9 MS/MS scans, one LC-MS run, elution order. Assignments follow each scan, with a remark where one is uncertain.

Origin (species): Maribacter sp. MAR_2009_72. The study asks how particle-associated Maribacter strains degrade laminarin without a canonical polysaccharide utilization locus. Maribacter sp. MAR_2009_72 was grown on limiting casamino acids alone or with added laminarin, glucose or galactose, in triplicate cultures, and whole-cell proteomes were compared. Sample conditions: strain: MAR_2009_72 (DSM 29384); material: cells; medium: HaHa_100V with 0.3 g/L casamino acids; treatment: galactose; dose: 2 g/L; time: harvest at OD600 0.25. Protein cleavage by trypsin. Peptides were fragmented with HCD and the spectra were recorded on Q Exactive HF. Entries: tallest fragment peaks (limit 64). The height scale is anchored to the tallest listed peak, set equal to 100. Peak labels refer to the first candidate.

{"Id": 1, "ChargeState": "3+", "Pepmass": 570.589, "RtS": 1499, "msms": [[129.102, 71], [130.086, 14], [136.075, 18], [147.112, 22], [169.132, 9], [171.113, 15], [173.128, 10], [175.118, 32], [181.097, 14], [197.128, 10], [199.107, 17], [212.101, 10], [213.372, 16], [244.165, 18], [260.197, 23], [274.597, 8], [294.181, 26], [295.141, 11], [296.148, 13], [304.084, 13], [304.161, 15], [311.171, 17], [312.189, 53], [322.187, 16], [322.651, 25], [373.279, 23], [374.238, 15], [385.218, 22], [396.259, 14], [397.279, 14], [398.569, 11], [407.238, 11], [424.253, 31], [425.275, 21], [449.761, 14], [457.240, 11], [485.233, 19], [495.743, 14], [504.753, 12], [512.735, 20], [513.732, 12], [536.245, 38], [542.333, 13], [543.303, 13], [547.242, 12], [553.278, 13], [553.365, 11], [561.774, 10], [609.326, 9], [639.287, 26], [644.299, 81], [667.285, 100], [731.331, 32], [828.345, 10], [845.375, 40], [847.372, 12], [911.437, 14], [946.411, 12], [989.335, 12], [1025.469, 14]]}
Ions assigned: nothing assigned
Best candidate: unassigned

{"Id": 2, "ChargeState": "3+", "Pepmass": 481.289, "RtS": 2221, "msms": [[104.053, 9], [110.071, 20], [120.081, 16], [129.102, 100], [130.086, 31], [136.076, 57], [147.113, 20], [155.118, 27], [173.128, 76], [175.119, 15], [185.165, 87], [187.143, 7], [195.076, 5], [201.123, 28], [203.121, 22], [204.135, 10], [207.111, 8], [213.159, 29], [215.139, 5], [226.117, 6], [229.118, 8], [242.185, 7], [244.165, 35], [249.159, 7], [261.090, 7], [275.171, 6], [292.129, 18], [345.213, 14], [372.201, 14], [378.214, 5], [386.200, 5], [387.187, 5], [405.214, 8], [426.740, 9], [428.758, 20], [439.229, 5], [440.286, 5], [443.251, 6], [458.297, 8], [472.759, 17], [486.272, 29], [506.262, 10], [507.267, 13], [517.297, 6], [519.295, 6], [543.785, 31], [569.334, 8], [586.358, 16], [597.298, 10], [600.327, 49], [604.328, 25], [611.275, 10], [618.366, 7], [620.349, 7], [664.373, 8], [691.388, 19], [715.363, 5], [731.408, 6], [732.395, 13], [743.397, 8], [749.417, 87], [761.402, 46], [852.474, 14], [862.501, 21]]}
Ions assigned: nothing assigned
Best candidate: unknown

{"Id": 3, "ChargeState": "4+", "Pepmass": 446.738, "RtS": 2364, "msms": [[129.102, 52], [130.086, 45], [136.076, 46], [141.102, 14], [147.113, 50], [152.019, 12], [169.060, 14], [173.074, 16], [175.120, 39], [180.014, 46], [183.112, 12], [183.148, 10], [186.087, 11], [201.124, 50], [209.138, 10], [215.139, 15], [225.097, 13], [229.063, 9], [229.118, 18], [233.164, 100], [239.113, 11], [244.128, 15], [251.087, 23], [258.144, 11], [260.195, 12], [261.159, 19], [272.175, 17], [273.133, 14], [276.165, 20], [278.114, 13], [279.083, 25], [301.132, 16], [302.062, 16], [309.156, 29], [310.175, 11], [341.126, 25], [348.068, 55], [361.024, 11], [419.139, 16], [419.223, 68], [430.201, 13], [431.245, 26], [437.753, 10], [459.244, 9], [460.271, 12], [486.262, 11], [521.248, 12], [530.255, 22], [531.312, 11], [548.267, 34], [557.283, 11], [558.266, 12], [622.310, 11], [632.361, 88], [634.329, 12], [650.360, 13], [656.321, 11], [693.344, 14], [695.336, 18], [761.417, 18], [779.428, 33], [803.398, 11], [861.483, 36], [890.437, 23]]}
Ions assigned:
- 129.102: y1-H2O+
- 130.086: y1-NH3+
- 136.076: immonium Y
- 147.113: y1+
- 233.164: a2+
- 261.159: b2+
- 310.175: y2+
- 557.283: y9-H2O++
- 558.266: y4-NH3+
- 634.329: y11-H2O++
- 803.398: y6+
- 890.437: y7+
Best candidate: FITHGPQLSDIQHYK
Chance of being right: 55%

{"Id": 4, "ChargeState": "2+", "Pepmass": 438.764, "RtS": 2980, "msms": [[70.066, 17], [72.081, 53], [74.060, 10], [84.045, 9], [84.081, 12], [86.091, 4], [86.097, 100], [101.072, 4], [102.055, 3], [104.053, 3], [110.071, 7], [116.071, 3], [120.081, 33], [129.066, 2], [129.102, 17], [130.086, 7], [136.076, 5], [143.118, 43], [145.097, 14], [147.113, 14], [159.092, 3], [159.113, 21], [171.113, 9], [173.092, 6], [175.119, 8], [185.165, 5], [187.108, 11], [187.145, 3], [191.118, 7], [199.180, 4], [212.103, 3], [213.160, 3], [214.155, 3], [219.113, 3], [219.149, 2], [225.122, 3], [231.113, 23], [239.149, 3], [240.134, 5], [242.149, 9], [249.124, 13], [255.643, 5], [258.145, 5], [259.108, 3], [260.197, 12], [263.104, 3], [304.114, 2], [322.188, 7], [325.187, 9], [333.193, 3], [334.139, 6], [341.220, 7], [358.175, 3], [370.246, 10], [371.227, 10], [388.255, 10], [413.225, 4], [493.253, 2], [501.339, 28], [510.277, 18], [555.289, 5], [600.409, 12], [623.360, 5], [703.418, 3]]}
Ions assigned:
- 72.081: immonium V
- 84.045: immonium E-H2O
- 84.081: immonium K-NH3
- 86.097: immonium L/I
- 101.072: immonium Q
- 102.055: a1+
- 120.081: immonium F
- 129.102: y1-H2O+
- 130.086: y1-NH3+
- 147.113: y1+
- 185.165: internal-VI-CO
- 213.160: internal-VI
- 214.155: internal-IQ-CO
- 242.149: internal-IQ
- 249.124: a2+
- 259.108: b2-H2O+
- 260.197: y2+
- 341.220: internal-VIQ
- 358.175: b3-H2O+
- 370.246: y3-H2O+
- 371.227: y3-NH3+
- 388.255: y3+
- 501.339: y4+
- 600.409: y5+
Best candidate: EFVIQIK
Chance of being right: 95%

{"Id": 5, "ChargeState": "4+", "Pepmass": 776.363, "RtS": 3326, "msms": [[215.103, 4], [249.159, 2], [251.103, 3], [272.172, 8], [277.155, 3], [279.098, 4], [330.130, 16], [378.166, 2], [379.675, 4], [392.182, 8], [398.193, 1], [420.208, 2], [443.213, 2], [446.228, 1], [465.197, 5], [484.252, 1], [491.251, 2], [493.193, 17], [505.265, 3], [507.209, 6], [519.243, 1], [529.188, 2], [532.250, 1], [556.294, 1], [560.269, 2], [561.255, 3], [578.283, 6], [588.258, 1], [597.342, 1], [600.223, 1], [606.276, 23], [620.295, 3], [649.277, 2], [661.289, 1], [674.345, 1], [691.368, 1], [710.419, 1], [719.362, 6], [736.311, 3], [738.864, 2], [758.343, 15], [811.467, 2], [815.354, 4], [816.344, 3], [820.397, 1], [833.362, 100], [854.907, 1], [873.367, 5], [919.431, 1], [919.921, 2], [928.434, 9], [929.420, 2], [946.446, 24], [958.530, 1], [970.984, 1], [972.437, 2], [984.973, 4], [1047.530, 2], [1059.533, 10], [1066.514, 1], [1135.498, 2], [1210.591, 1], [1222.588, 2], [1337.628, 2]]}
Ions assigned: nothing assigned
Best candidate: no confident match

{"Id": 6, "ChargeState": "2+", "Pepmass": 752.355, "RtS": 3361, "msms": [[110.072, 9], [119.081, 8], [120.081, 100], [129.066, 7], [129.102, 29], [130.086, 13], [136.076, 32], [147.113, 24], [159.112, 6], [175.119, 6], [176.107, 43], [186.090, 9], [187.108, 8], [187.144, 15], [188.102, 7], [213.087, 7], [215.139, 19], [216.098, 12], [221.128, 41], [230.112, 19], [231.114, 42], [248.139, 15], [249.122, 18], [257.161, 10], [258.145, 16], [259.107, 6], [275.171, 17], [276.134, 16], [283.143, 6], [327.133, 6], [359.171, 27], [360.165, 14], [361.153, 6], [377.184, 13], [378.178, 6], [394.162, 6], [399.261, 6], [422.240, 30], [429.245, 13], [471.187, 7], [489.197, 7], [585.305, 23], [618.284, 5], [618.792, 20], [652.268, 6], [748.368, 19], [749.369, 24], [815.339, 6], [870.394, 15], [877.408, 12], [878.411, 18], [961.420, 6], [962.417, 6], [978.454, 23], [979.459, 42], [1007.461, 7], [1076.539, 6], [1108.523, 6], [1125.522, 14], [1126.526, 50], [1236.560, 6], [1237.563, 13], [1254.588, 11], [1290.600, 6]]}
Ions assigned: nothing assigned
Best candidate: not identified
Some peaks fit a peptide that may have been co-isolated: FTQFTEYYFQK (2+, m/z 751.35): y1+ 147.113, b2+ 249.122, y2+ 275.171, b3+ 377.184, y3+ 422.240, y4+ 585.305, y5+ 748.368, y6+ 877.408, y7+ 978.454, y8+ 1125.522

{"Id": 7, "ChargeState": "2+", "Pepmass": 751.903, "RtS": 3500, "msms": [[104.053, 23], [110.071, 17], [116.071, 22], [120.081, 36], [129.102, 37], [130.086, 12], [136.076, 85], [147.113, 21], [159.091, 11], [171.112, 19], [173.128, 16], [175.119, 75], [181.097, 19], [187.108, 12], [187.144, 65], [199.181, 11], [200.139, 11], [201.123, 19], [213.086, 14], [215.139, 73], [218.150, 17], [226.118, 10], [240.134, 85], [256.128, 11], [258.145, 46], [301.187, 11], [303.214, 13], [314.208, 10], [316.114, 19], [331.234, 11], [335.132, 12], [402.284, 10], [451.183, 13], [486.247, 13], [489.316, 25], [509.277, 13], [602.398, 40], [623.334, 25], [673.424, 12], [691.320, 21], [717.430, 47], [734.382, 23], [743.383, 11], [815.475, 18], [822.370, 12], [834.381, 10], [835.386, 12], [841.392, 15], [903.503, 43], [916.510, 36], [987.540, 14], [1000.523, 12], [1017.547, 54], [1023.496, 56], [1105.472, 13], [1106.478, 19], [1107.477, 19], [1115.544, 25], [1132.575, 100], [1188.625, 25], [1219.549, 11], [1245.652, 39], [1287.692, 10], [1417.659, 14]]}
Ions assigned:
- 129.102: y1-H2O+
- 130.086: y1-NH3+
- 147.113: y1+
- 200.139: y2-H2O+
- 201.123: y2-NH3+
- 218.150: y2+
- 240.134: internal-VTG-H2O
- 258.145: internal-VTG
- 314.208: b3+
- 331.234: y3+
- 486.247: b5+
- 509.277: y10++
- 743.383: p-NH3++
- 903.503: y9+
- 1000.523: y10-NH3+
- 1017.547: y10+
- 1115.544: y11-NH3+
- 1132.575: y11+
Best candidate: LVTGDNSETAIAIAK
Chance of being right: 80%

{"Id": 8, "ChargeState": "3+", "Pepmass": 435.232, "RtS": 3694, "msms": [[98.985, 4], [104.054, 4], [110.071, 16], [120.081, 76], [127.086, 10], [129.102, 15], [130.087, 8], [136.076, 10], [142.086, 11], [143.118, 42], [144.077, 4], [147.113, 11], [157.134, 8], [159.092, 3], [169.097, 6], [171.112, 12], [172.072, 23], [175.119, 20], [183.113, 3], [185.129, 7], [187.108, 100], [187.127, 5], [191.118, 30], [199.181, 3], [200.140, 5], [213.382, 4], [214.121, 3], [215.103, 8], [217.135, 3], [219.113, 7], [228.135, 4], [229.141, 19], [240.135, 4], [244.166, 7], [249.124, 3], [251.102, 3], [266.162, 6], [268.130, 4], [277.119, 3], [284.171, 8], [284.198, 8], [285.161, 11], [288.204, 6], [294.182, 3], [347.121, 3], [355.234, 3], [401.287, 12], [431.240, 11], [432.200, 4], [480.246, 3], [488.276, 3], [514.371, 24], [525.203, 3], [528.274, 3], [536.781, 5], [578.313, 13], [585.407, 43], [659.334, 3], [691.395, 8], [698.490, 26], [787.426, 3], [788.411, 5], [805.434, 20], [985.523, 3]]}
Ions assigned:
- 110.071: immonium H
- 120.081: immonium F
- 129.102: y1-H2O+
- 130.087: y1-NH3+
- 147.113: y1+
- 187.108: a2+
- 215.103: b2+
- 266.162: y2-H2O+
- 284.171: y2+
- 431.240: y3+
- 432.200: internal-FFH
- 488.276: y8++
- 536.781: y9-NH3++
- 578.313: y4+
- 691.395: y5+
- 788.411: y6-NH3+
- 805.434: y6+
Best candidate: DVNGINLFFHK
Chance of being right: 99%
Probably mixed in: GIIAILIR (2+, m/z 434.80): b2+ 171.112, y1+ 175.119, b3+ 284.198, y2+ 288.204, b4+ 355.234, y3+ 401.287, y4+ 514.371, y5+ 585.407, y6+ 698.490

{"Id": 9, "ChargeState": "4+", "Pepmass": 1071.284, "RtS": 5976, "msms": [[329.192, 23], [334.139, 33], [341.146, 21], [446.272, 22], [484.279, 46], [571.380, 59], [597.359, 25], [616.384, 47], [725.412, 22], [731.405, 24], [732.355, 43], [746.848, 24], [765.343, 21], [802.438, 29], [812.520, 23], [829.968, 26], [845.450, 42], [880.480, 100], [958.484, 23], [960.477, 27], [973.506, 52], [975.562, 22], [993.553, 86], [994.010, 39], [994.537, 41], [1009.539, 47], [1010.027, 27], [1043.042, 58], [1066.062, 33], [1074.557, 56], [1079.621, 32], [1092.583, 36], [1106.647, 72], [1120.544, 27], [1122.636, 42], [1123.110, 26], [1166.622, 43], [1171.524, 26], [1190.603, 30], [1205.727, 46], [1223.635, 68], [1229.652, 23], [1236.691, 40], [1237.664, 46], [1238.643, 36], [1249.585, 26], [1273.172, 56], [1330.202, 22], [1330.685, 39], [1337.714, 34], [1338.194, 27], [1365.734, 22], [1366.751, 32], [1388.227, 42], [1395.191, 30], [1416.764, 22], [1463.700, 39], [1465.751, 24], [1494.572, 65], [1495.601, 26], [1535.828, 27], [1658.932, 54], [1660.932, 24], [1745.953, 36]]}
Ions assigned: nothing assigned
Best candidate: none found